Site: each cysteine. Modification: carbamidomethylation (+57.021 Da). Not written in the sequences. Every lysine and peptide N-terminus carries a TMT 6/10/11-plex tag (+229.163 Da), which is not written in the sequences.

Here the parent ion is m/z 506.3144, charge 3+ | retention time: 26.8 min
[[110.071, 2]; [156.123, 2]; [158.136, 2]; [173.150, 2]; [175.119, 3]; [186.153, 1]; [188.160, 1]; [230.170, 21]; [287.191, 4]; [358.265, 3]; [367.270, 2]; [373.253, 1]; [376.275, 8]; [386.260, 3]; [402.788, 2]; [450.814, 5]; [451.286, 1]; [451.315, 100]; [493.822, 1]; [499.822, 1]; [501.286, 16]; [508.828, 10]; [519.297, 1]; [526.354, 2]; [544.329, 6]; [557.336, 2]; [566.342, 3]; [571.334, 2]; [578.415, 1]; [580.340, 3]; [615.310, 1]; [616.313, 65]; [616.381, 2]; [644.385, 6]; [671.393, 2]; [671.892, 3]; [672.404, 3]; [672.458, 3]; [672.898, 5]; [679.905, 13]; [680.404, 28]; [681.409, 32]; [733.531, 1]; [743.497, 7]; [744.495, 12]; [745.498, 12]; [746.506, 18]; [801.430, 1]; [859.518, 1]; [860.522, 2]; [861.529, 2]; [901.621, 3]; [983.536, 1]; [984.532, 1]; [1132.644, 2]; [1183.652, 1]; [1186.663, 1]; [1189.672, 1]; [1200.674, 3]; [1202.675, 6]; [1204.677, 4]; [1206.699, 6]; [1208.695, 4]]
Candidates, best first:
1. GVDDPAKK: 0.99
Mods: only the fixed ones; Chemical formula: C59[13C]12H120N13[15N]3O19; Protein: Carboxylesterase 1C (Ces1c, P23953); Protein positions: 393-400; Organism: Mus musculus; Stretches of unproven order: none
What each peak is: 451.315 -> y4^2; 616.313 -> b4; 230.170 -> whole tag; 501.286 -> b3; 508.828 -> y5^2; 376.275 -> y1; 287.191 -> b1; 386.260 -> b2; 358.265 -> a2; 566.342 -> y6^2; 901.621 -> y4; 571.334 -> b7^2; 402.788 -> y3^2; 367.270 -> y2^2; 557.336 -> y6-H2O^2; 526.354 -> internal-PAK; 499.822 -> y5-H2O^2; 733.531 -> y2

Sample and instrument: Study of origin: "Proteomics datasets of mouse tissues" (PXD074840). Origin (species): Mus musculus. Sample details: strain: C57BL/6N; sex: male and female mixed in TMT set. enzyme=trypsin. The measurements used Orbitrap Exploris 240 as the mass spectrometer and HCD for fragmentation.